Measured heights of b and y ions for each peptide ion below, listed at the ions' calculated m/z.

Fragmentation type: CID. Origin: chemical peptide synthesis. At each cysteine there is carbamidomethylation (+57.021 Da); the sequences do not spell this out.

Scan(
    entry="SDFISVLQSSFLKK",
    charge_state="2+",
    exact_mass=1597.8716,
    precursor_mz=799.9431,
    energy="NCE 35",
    peak_list=[(275.208, 40, "y(2)"), (350.135, 230, "b(3)"), (388.292, 30, "y(3)"), (419.245, 30, "y(7) 2+"), (463.219, 70, "b(4)"), (475.787, 20, "y(8) 2+"), (525.321, 20, "y(9) 2+"), (535.360, 80, "y(4)"), (550.251, 60, "b(5)"), (568.837, 160, "y(10) 2+"), (622.392, 130, "y(5)"), (625.379, 210, "y(11) 2+"), (649.319, 80, "b(6)"), (698.914, 650, "y(12) 2+"), (709.424, 350, "y(6)"), (726.890, 10, "b(13) 2+"), (756.427, 50, "y(13) 2+"), (762.403, 60, "b(7)"), (837.483, 400, "y(7)"), (890.462, 30, "b(8)"), (950.567, 960, "y(8)"), (977.494, 40, "b(9)"), (1049.635, 320, "y(9)"), (1064.526, 10, "b(10)"), (1136.667, 1000, "y(10)"), (1211.594, 20, "b(11)"), (1249.751, 90, "y(11)"), (1324.678, 50, "b(12)"), (1396.820, 10, "y(12)"), (1452.773, 20, "b(13)")]
)

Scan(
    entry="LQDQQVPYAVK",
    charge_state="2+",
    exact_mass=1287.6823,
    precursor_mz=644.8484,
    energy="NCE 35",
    peak_list=[(242.150, 130, "b(2)"), (246.181, 30, "y(2)"), (317.218, 40, "y(3)"), (357.177, 70, "b(3)"), (480.282, 30, "y(4)"), (485.235, 60, "b(4)"), (524.277, 20, "y(9) 2+"), (577.334, 1000, "y(5)"), (588.306, 90, "y(10) 2+"), (613.294, 130, "b(5)"), (676.403, 260, "y(6)"), (712.362, 350, "b(6)"), (804.461, 160, "y(7)"), (809.415, 20, "b(7)"), (932.520, 110, "y(8)"), (972.479, 40, "b(8)"), (1043.516, 80, "b(9)"), (1047.547, 760, "y(9)"), (1142.584, 140, "b(10)")]
)

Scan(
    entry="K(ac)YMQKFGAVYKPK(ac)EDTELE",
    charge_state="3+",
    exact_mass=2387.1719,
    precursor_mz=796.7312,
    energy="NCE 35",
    peak_list=[(261.145, 40, "y(2)"), (548.286, 30, "b(9) 2+"), (606.262, 10, "y(5)"), (629.818, 40, "b(10) 2+"), (693.866, 50, "b(11) 2+"), (696.848, 10, "y(11) 2+"), (721.370, 10, "b(5)"), (732.367, 20, "y(12) 2+"), (735.304, 20, "y(6)"), (742.392, 110, "b(12) 2+"), (827.445, 50, "b(13) 2+"), (891.966, 70, "b(14) 2+"), (949.479, 50, "b(15) 2+"), (996.497, 10, "b(8)"), (1000.003, 90, "b(16) 2+"), (1002.463, 50, "y(8)"), (1064.525, 1000, "b(17) 2+"), (1095.566, 20, "b(9)"), (1121.067, 280, "b(18) 2+"), (1130.558, 20, "y(9)"), (1258.629, 20, "b(10)"), (1293.621, 10, "y(10)")]
)

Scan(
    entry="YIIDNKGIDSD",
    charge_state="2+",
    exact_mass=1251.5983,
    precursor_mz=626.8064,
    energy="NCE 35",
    peak_list=[(221.077, 40, "y(2)"), (277.155, 270, "b(2)"), (317.656, 40, "y(6) 2+"), (336.104, 60, "y(3)"), (390.239, 40, "b(3)"), (488.733, 80, "y(9) 2+"), (505.266, 60, "b(4)"), (506.209, 40, "y(5)"), (516.772, 50, "b(9) 2+"), (545.275, 40, "y(10) 2+"), (560.288, 210, "b(10) 2+"), (634.304, 20, "y(6)"), (747.404, 30, "b(6)"), (748.347, 120, "y(7)"), (863.374, 310, "y(8)"), (917.509, 220, "b(8)"), (976.458, 1000, "y(9)"), (1032.536, 140, "b(9)"), (1089.542, 10, "y(10)")]
)

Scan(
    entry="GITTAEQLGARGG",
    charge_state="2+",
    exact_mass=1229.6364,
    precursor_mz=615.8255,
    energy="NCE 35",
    peak_list=[(272.160, 30, "b(3)"), (289.162, 80, "y(3)"), (360.199, 80, "y(4)"), (417.220, 240, "y(5)"), (444.245, 30, "b(5)"), (480.249, 20, "y(10) 2+"), (530.305, 180, "y(6)"), (549.799, 1000, "b(11) 2+"), (573.288, 40, "b(6)"), (578.309, 90, "b(12) 2+"), (587.315, 90, "y(12) 2+"), (658.363, 80, "y(7)"), (701.346, 50, "b(7)"), (787.406, 150, "y(8)"), (814.430, 150, "b(8)"), (858.443, 60, "y(9)"), (871.452, 60, "b(9)"), (942.489, 90, "b(10)"), (959.490, 50, "y(10)"), (1060.538, 20, "y(11)")]
)

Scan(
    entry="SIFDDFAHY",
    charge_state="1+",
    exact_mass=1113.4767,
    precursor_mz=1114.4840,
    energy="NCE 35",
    peak_list=[(319.140, 90, "y(2)"), (390.177, 60, "y(3)"), (463.219, 10, "b(4)"), (537.246, 110, "y(4)"), (578.246, 20, "b(5)"), (652.273, 190, "y(5)"), (725.314, 40, "b(6)"), (767.299, 80, "y(6)"), (796.351, 130, "b(7)"), (914.368, 220, "y(7)"), (933.410, 1000, "b(8)")]
)

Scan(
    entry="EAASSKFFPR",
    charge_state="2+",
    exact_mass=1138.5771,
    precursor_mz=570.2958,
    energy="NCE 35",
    peak_list=[(175.119, 70, "y(1)"), (201.087, 80, "b(2)"), (272.172, 520, "y(2)"), (347.705, 60, "y(5) 2+"), (359.156, 40, "b(4)"), (391.221, 80, "y(6) 2+"), (419.240, 670, "y(3)"), (434.737, 480, "y(7) 2+"), (446.188, 40, "b(5)"), (470.256, 1000, "y(8) 2+"), (505.775, 780, "y(9) 2+"), (566.309, 400, "y(4)"), (574.283, 10, "b(6)"), (694.404, 490, "y(5)"), (721.352, 120, "b(7)"), (781.436, 560, "y(6)"), (868.468, 580, "y(7)"), (939.505, 260, "y(8)"), (965.473, 30, "b(9)"), (1010.542, 110, "y(9)")]
)